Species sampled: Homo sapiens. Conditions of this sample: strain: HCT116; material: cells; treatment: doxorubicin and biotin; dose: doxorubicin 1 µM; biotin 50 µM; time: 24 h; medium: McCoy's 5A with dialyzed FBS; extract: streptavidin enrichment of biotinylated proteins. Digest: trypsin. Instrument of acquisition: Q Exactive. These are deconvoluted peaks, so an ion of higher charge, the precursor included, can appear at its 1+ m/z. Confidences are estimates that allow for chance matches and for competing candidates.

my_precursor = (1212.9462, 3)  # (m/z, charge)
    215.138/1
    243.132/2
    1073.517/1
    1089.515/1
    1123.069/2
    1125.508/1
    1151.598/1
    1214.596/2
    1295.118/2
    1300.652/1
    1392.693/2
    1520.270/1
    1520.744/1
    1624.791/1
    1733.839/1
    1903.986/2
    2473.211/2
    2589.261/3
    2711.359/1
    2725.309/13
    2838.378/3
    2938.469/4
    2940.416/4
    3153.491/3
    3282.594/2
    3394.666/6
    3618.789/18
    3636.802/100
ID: EIIQDVTLHDLDVANARPQGGQDILSMMGQLMK
Match confidence: probable
Mods: none
Chemical formula: C154H258N44O51S3
Calculated monoisotopic mass: 3635.8110 Da
Share of listed intensity explained: 76%
Backbone bonds with an ion: 9 of 32
Protein: RuvB-like 1 (RUVBL1, Q9Y265)
Precursor neutral mass: 3635.817 Da
Residues whose order the peaks leave open: E1-I2, I3-Q4, D5-T7, H9-D10, L11-D12, A14-R17, P18-D23, I24-K33
Annotation: 215.14 = a2 | 243.13 = b2 | 1073.52 = y20^2 | 1123.07 = y21^2 | 1151.60 = y10 | 1392.69 = b12 | 1733.84 = y16 | 1903.99 = b17 | 2473.21 = y23 | 2725.31 = y25 | 2838.38 = y26 | 3153.49 = y29 | 3394.67 = y31 | 3636.80 = precursor